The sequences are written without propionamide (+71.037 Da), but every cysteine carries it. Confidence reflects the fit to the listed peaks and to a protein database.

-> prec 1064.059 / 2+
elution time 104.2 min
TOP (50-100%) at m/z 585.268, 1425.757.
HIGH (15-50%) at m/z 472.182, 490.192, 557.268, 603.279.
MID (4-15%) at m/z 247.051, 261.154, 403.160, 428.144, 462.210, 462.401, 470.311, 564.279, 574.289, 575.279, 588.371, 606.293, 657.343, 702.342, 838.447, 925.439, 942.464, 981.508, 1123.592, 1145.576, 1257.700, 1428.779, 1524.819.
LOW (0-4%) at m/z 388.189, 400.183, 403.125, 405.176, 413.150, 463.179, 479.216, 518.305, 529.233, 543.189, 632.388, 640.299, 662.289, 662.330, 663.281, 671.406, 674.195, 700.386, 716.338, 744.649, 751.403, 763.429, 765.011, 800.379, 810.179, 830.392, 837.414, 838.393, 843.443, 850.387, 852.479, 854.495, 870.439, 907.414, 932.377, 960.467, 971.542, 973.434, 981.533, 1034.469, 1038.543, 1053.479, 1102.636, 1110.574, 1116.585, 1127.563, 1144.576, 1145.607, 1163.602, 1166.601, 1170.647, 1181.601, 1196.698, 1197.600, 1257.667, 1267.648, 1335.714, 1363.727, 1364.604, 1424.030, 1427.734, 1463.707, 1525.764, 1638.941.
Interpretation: (-17.03)-QYQSIVPALYEYTSQLLK - almost certain
PTMs: cyclisation to pyroglutamate on the N-terminus
Share of listed intensity explained: 58%
Measured neutral mass: 2126.103 Da
Order taken from the database: Q1-Q3, P7-A8, Y12-T13, S14-K18
Peak assignments: 403.160 b3 | 472.182 b4-H2O | 490.192 b4 | 564.279 y9-NH3++ | 574.289 int(PALYE) | 575.279 a5 | 585.268 b5-H2O | 588.371 y5 | 603.279 b5 | 671.406 y6-H2O | 702.342 b6 | 852.479 y7 | 870.439 b8 | 981.533 y8 | 1127.563 y9-NH3 | 1144.576 y9 | 1257.667 y10 | 1425.757 y12 | 1524.819 y13

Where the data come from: Origin (species): Homo sapiens. Sample details: material: cerebral cortex; clinical group: chronic traumatic encephalopathy; extract: sarkosyl-insoluble fraction. Protein digestion was performed with trypsin. Analysis was carried out on timsTOF Pro.